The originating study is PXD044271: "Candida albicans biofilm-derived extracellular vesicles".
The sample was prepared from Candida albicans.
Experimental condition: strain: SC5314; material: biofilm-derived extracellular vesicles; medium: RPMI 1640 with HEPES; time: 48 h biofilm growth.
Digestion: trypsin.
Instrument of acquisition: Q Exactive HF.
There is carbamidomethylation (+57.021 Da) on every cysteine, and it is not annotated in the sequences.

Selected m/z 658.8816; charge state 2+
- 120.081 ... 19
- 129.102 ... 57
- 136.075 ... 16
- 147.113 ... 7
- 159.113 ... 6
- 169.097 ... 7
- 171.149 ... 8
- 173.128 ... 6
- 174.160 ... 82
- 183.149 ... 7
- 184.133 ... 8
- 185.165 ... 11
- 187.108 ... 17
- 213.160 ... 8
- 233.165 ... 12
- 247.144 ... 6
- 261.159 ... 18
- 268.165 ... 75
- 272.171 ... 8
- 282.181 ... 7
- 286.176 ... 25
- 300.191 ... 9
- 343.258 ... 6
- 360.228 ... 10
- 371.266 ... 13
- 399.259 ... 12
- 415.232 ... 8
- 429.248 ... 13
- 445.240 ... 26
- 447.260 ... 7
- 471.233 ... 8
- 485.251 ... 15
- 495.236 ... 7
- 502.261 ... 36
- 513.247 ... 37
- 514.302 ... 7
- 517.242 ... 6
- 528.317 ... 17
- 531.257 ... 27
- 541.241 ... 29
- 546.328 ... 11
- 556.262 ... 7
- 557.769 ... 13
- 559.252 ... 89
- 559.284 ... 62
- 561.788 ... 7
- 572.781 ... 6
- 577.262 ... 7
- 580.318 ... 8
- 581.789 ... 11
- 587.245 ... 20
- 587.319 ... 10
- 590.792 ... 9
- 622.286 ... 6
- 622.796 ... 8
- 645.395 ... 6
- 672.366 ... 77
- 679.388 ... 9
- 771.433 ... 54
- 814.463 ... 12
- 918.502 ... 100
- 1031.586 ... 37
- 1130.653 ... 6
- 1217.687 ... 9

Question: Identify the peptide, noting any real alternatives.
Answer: VSVIFVLGGPGSGK
Reliability: almost certain, 99%

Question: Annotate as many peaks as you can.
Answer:
120.081	imm(F)
129.102	y1-18
147.113	y1
159.113	a2
169.097	b2-18
185.165	VI-28 internal
187.108	b2
213.160	VI internal
233.165	IF-28 internal
247.144	FV internal
261.159	IF internal
268.165	b3-18
282.181	SVI-18 internal
286.176	b3
300.191	SVI internal
360.228	VIF internal
371.266	a4
399.259	b4
445.240	y5
447.260	SVIF internal
502.261	y6
528.317	b5-18
546.328	b5
559.284	y7
645.395	b6
672.366	y8
771.433	y9
918.502	y10
1031.586	y11
1130.653	y12
1217.687	y13

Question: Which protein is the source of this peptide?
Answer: Uridylate kinase (URA6, Q59KZ3), residues 90 to 103.

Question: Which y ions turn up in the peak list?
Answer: y1, y5, y6, y7, y8, y9, y10, y11, y12 and y13.